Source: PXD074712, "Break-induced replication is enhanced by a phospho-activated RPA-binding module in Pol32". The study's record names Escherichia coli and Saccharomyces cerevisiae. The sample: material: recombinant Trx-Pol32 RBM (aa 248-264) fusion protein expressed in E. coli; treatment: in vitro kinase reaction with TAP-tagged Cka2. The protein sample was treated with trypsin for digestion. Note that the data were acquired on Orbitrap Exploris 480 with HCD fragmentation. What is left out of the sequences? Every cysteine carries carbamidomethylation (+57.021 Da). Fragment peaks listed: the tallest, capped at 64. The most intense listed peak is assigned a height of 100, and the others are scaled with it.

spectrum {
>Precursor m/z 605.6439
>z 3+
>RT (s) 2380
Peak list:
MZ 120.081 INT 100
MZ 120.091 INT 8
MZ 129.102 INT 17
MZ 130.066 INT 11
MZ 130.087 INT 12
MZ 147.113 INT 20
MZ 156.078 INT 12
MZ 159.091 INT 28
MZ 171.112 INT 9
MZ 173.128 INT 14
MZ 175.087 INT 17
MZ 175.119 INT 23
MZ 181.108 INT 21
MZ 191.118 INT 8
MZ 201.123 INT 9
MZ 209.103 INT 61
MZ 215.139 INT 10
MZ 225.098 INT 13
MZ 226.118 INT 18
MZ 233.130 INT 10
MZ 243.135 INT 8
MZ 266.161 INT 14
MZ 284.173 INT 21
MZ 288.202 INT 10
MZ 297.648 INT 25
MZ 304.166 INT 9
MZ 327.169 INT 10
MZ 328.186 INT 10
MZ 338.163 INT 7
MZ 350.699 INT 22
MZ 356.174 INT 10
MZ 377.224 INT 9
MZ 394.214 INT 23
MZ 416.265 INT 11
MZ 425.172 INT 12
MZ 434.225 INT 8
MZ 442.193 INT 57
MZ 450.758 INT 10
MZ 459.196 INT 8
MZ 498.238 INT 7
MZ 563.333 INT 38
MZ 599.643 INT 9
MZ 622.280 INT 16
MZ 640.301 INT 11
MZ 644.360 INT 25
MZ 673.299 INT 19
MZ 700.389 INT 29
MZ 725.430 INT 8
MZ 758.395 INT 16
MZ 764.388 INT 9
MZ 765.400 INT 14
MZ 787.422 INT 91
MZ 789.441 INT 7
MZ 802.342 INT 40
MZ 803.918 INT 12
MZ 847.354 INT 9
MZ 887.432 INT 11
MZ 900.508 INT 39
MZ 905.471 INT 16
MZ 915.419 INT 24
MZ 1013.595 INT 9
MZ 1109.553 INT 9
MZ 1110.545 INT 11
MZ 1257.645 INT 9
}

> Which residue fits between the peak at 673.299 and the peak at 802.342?
The spacing comes out at 129.043. That corresponds to glutamate (E), residue mass 129.043.

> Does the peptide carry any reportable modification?
No modification to report.

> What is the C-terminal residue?
Arginine, i.e. R.

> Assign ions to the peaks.
m/z 175.119: y1 +R
m/z 288.202: y2 +L
m/z 416.265: y3 +Q
m/z 563.333: y4 +F
m/z 700.389: y5 +H
m/z 350.699: y5++
m/z 787.422: y6 +S
m/z 394.214: y6++
m/z 900.508: y7 +I
m/z 450.758: y7++
m/z 1013.595: y8 +L
m/z 1257.645: y10 +DE
m/z 803.918: y13++ +FTT
m/z 209.103: b2 +HA
m/z 356.174: b3 +F
m/z 673.299: b6 +TTD
m/z 802.342: b7 +E
m/z 915.419: b8 +L
m/z 338.163: b3-H2O
m/z 181.108: a2
m/z 887.432: a8
m/z 599.643: parent-H2O+++
m/z 173.128: int IS-CO
m/z 201.123: int IS
m/z 215.139: int EL-CO
m/z 225.098: int SH
m/z 243.135: int EL
m/z 120.081: imm F

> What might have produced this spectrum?
HAFTTDELISHFQLR
Reliability: confident

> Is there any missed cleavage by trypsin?
The peptide contains none.

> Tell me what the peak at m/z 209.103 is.
The m/z 209.103 peak is b2, meaning the first 2 residues (HA), charge 1+.

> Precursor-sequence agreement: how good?
Calculated m/z 605.6443 implies an error of -0.7 ppm.

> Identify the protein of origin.
Outer membrane protein assembly factor BamA (bamA, P0A942, Escherichia coli), residues 186 to 200.